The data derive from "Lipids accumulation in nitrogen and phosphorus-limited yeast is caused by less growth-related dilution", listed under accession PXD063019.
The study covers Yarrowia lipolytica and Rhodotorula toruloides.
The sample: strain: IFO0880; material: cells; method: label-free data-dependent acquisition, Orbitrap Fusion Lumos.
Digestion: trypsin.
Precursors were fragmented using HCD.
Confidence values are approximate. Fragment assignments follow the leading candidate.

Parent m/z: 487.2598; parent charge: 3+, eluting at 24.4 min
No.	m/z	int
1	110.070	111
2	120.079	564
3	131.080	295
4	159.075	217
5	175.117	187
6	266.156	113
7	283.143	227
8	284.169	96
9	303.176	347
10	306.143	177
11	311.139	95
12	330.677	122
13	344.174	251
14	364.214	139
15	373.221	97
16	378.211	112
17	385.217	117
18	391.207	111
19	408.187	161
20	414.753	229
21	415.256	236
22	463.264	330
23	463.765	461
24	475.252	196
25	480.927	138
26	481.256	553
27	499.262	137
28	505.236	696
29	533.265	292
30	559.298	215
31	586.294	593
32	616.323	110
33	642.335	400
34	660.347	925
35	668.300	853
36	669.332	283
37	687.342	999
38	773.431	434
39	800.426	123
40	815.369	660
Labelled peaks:
mz,ion
284.169,y2 +HK
385.217,y3 +T
499.262,y4 +N
586.294,y5 +S
687.342,y6 +T
344.174,y6++
800.426,y7 +L
391.207,b3 +SFR
559.298,b5 +PA
660.347,b6 +T
330.677,b6++
773.431,b7 +L
481.256,b9++ +TS
669.332,y6-H2O
642.335,b6-H2O
378.211,b7-H2O++
110.070,immonium H
120.079,immonium F
Peptide matches: {"SFRPATLTSNTHK": "99%"}
Molecular formula: C63H102N20O20; Matched intensity: 50%; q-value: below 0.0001; Measured neutral mass: 1458.758 Da; Specificity: one end was not made by the enzyme; Residues whose order the peaks leave open: S1-R3, P4-A5, H12-K13